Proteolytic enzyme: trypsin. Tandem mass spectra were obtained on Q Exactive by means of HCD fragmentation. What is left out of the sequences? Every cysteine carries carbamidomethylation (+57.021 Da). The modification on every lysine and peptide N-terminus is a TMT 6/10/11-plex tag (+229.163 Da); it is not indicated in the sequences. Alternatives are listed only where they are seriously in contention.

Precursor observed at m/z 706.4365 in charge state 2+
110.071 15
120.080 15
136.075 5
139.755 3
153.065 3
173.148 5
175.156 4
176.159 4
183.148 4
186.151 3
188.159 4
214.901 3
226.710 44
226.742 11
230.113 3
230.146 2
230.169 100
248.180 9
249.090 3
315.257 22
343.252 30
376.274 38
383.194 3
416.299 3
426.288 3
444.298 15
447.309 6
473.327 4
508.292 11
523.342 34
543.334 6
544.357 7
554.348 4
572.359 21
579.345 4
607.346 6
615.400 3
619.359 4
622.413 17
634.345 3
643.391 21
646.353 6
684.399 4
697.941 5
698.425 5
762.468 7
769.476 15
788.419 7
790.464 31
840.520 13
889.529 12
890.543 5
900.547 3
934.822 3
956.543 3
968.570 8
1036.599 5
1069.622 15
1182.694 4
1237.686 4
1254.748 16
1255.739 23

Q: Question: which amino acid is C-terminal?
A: Residue: lysine (K).

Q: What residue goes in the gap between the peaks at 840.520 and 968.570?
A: Peak-to-peak difference 128.050; matches glutamine (Q), residue mass 128.059.

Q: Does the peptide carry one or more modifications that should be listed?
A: The answer is no.

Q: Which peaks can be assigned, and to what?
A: 120.080 [F immonium]; 230.113 [int TQ]; 230.169 [intact tag]; 315.257 [a1]; 343.252 [b1]; 376.274 [y1]; 416.299 [a2]; 426.288 [b2-H2O]; 444.298 [b2]; 523.342 [y2]; 544.357 [a3]; 554.348 [b3-H2O]; 572.359 [b3]; 615.400 [a4]; 622.413 [y3]; 643.391 [b4]; 762.468 [a5]; 769.476 [y4]; 790.464 [b5]; 840.520 [y5]; 889.529 [b6]; 890.543 [b6+i]; 968.570 [y6]; 1036.599 [b7]; 1069.622 [y7]

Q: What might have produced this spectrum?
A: LTQAFVFK
Reliability: 99%

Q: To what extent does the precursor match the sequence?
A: The calculated value is m/z 706.4393, and the resulting error is -4.0 ppm.

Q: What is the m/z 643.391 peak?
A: It is b4 at m/z 643.391: the first 4 residues (LTQA), charge 1+.

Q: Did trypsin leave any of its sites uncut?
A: None.